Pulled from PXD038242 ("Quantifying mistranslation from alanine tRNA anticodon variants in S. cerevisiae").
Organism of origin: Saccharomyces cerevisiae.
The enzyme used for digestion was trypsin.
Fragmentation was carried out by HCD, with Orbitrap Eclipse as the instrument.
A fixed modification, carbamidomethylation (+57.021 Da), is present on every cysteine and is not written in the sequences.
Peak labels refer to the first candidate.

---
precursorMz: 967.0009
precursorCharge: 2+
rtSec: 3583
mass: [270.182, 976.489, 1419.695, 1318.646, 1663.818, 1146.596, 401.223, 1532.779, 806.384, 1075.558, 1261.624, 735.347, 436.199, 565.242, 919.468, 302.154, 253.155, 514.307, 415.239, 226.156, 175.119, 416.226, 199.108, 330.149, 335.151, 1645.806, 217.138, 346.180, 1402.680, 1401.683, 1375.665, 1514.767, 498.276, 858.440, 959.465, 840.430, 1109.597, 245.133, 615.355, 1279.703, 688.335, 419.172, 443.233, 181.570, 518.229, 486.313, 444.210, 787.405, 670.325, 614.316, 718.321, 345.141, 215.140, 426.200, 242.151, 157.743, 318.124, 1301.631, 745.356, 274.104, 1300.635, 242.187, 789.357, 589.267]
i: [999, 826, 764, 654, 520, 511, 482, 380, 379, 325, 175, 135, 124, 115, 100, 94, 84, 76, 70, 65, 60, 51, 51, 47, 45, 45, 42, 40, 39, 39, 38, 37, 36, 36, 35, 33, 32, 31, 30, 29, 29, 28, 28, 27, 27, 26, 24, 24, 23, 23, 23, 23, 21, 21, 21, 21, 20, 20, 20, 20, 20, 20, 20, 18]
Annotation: 175.119 y1 | 335.151 y2 | 436.199 y3 | 565.242 y4 | 735.347 y5 | 806.384 y6 | 919.468 y7 | 976.489 y8 | 1075.558 y9 | 1146.596 y10 | 1261.624 y11 | 1318.646 y12 | 1419.695 y13 | 1532.779 y14 | 1663.818 y15 | 270.182 b2 | 401.223 b3 | 514.307 b4 | 615.355 b5 | 787.405 b7 | 858.440 b8 | 318.124 y2-NH3 | 419.172 y3-NH3 | 718.321 y5-NH3 | 789.357 y6-NH3 | 959.465 y8-NH3 | 1300.635 y12-H2O | 1401.683 y13-H2O | 1514.767 y14-H2O | 1645.806 y15-H2O | 253.155 b2-NH3 | 840.430 b8-H2O | 1109.597 b11-H2O | 242.187 a2 | 486.313 a4 | 215.140 int. LT | 217.138 int. ML-CO | 242.151 int. AK(ac) | 245.133 int. ML | 274.104 int. TGD | 302.154 int. K(ac)M | 345.141 int. TGDA | 346.180 int. MLT | 415.239 int. K(ac)ML | 1301.631 y12-H2O iso1 | 1402.680 y13-H2O iso1
Putative peptide: VK(ac)MLTGDAVGIAK(ac)ETCR
Est. probability: 90%
Lower-ranked matches: none
Mods: acetylation on K2 and acetylation on K13
Monoisotopic mass: 1931.9809 Da
Precursor error: +3.3 ppm
Share of listed intensity explained: 93%
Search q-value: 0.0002
Protein match: Plasma membrane ATPase 1 (PMA1, P05030)
Species: Saccharomyces cerevisiae
Order not fixed by the main ion series: V1-K2